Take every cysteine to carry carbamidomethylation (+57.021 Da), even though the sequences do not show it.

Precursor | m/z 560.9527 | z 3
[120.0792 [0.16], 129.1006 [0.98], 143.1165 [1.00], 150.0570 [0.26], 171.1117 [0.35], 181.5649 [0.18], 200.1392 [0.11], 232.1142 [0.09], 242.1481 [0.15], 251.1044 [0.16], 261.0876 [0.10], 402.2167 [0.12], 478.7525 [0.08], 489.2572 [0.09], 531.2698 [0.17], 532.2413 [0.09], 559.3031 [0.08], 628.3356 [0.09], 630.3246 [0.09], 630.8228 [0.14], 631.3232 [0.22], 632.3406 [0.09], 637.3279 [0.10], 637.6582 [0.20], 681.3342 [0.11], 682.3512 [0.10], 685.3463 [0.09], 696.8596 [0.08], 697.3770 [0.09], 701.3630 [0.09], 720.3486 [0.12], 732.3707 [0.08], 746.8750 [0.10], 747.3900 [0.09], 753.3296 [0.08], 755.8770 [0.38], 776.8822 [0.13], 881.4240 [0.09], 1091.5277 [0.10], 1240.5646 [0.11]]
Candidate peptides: {"AVAAKMEVKKCVDTM": "firm, 99%"}
Mods: only the fixed ones
Chemical formula: C70H125N19O22S3
Monoisotopic mass: 1679.8409 Da
Precursor error: -2.7 ppm
Share of listed intensity explained: 48%
Bond coverage: 8 of 14
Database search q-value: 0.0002
From protein: Secretoglobin family 1D member 1 (SCGB1D1, O95968)
Location: 55-69
Neutral mass: 1679.836 Da
Order not shown by the fragments: A1-V2, A4-K5, M6-E7, K10-D13
Fragment ions: 143.1165 a2, 150.0570 y1, 171.1117 b2, 200.1392 AK internal, 242.1481 b3, 251.1044 y2, 261.0876 ME internal, 402.2167 AAKM internal, 701.3630 b7, 720.3486 y12 2+, 746.8750 y13-H2O 2+, 753.3296 y6, 755.8770 y13 2+, 881.4240 y7, 1091.5277 y9-H2O, 1240.5646 y10

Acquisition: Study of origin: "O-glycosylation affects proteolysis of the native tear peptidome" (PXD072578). Sample: Homo sapiens. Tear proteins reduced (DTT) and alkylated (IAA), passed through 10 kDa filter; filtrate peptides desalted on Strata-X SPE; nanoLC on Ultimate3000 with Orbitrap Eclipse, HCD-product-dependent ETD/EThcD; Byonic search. Conditions of this sample: material: tear fluid; extract: endogenous peptides (10 kDa filtrate). Enzyme: none (no digestion step). The measurements used Orbitrap Eclipse as the mass spectrometer and HCD for fragmentation.